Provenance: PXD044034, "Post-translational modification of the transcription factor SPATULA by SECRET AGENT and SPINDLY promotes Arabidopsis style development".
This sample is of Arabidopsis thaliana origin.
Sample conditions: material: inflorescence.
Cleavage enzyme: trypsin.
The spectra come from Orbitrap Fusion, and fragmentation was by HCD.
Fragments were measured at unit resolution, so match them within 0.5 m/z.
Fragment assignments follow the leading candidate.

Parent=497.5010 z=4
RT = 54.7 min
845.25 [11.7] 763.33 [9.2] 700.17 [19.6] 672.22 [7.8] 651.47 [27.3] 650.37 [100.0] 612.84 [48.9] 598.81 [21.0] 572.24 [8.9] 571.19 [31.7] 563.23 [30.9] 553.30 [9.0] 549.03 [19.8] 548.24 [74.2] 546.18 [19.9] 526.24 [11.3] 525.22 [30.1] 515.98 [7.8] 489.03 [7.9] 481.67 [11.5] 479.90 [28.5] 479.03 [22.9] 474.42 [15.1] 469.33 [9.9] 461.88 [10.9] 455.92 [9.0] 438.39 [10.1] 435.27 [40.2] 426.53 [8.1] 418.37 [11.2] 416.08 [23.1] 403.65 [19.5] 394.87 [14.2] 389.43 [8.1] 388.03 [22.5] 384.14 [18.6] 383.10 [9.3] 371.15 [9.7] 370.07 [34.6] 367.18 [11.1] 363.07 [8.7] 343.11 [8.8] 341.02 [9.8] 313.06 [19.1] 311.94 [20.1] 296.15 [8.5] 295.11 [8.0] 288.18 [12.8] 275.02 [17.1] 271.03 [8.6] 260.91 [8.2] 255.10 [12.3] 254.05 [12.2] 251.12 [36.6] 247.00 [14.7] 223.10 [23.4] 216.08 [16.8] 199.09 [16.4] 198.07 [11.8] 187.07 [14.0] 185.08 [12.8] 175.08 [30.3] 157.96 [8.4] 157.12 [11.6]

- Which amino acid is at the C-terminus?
  Arginine, R.

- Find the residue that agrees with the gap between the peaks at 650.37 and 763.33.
  Gap of 112.96 observed, consistent with residue mass 113.08 for leucine or isoleucine (L/I).

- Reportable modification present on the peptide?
  None.

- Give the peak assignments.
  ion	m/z
y1	175.08
y2	288.18
y3	435.27
y4	563.23
y5	650.37
y6	763.33
b2	251.12
b4	525.22
b7++	403.65
b11++	612.84
y1-H2O	157.12
b3-H2O	370.07
a2	223.10
b10++ or y9++	548.24
b3-H2O M+1	371.15
b4 M+1	526.24
y5 M+1	651.47

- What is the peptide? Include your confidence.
  HLHHPPSSSDEISQFLR
Match probability: 0.99

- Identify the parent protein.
  Transcription factor SPATULA (SPT, Q9FUA4), residues 38 to 54 (other genes whose proteins hold it: 2).

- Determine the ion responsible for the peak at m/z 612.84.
  The peak at m/z 612.84 is assigned to b11++, which represents the first 11 residues (HLHHPPSSSDE), charge 2+.